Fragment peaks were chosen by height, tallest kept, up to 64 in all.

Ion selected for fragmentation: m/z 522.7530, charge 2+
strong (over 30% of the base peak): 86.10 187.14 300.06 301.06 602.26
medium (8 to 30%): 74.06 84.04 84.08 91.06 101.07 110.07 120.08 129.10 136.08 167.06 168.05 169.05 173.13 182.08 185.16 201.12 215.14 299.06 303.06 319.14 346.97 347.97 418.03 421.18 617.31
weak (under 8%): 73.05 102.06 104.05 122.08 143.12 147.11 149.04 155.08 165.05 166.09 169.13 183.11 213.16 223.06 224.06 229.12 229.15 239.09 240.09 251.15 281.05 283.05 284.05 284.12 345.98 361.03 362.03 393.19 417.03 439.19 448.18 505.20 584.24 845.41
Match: TLLDPGEHY
Estimated confidence: 99%
Theoretical neutral mass: 1043.4924 Da
Precursor error: -0.9 ppm
Explained intensity: 47%
Bonds covered: 6 of 8
Protein: Oncostatin-M-specific receptor subunit beta (OSMR, Q99650)
Species: Homo sapiens
Order taken from the database: T1-L2, L3-D4
Fragment ions: [(74.06, "a1"), (84.04, "immonium E-H2O"), (86.10, "immonium L/I"), (102.06, "immonium E"), (110.07, "immonium H"), (136.08, "immonium Y"), (155.08, "int PG"), (182.08, "y1"), (187.14, "a2"), (201.12, "int LD-CO"), (215.14, "b2"), (229.12, "int LD"), (284.12, "int PGE"), (319.14, "y2"), (421.18, "int PGEH"), (448.18, "y3"), (505.20, "y4"), (584.24, "y5-H2O"), (602.26, "y5"), (845.41, "b8-H2O")]

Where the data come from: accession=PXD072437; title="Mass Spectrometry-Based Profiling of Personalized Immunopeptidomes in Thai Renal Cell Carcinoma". The sample under study is from Homo sapiens. Recorded for this sample: material: kidney tumour tissue; clinical group: renal cell carcinoma; extract: HLA class I immunopeptides (W6/32 immunoprecipitation); fraction: 2. No digest: the peptides were measured without adding a protease. For these measurements the instrument was Q Exactive HF.